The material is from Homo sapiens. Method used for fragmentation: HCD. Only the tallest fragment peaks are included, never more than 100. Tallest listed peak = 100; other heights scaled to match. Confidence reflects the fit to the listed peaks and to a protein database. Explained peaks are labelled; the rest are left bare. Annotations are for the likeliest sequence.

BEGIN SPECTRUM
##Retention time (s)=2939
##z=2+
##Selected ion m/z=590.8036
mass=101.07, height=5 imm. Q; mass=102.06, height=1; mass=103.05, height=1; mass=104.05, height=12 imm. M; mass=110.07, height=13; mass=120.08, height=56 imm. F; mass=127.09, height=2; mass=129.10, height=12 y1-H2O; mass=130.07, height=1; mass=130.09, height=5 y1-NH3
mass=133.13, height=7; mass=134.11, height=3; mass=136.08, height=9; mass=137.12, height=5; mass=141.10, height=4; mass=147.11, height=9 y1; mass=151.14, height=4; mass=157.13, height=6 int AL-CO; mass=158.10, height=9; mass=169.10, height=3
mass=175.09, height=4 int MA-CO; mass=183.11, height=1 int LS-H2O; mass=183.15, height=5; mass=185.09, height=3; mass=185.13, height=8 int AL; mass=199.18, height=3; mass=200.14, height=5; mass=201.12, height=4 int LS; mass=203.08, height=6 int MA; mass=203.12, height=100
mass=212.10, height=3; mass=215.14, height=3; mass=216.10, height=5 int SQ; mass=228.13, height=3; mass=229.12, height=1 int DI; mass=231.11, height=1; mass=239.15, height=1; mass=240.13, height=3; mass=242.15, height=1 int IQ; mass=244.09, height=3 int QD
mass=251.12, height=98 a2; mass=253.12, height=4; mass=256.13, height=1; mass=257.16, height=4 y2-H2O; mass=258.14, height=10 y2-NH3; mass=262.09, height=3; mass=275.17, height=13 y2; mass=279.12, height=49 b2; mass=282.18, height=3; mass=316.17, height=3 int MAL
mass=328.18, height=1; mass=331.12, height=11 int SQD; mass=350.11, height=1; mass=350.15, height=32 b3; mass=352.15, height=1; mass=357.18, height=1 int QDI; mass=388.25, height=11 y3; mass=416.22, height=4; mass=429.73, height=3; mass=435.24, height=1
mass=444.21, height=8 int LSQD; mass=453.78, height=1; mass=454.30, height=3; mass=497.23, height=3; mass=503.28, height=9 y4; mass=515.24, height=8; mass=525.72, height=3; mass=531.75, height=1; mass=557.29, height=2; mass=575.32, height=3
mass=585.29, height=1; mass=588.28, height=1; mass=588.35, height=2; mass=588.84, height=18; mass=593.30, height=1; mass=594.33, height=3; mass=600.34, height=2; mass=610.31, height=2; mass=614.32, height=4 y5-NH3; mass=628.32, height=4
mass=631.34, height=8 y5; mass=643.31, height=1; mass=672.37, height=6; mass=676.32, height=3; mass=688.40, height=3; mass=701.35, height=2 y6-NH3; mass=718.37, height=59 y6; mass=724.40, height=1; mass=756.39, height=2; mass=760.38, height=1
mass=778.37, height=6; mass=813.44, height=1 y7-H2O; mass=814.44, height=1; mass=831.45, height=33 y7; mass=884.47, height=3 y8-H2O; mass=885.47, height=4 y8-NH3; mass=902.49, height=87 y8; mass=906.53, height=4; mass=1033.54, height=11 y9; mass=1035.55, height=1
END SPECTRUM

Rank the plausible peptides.
1. FMALSQDIQK: 0.99

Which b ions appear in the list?
b2 and b3.

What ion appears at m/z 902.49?
m/z 902.49 = y8; the last 8 residues (ALSQDIQK), charge 1+.

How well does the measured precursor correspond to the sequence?
The m/z should be 590.8052 in theory, so the error is -2.7 ppm.

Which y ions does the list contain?
y1, y2, y3, y4, y5, y6, y7, y8 and y9.